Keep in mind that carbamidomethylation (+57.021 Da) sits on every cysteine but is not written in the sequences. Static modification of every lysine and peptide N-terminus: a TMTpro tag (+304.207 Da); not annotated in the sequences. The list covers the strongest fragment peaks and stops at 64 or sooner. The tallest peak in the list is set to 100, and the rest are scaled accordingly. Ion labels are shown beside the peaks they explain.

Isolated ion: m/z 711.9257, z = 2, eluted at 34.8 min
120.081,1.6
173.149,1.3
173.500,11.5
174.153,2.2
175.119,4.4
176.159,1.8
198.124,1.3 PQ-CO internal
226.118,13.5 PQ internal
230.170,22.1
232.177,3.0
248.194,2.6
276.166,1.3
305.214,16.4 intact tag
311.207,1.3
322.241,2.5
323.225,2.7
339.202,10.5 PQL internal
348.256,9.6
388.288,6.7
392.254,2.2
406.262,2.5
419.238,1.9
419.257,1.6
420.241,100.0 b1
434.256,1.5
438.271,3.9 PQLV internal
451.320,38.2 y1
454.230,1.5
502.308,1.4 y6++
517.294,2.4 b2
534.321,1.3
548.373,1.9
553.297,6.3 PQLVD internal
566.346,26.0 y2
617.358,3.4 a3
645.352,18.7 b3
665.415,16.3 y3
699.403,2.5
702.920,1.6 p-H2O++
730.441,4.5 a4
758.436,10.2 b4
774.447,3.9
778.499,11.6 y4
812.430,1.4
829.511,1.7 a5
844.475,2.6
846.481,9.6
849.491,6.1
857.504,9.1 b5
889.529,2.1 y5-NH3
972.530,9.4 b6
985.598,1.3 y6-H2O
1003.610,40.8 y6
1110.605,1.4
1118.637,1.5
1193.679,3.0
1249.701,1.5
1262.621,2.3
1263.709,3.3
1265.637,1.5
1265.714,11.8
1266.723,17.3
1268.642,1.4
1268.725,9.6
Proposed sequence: DPQLVDK [very strong, 99%]
Modified residues: only the fixed ones | Theoretical neutral mass: 1421.8375 Da | Error: -0.5 ppm | Share of listed intensity explained: 67%

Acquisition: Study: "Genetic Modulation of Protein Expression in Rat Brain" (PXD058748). The specimen is from Rattus norvegicus. Conditions of this sample: material: whole brain. Cleaved with trypsin. Instrument = Orbitrap Fusion; fragmentation = HCD.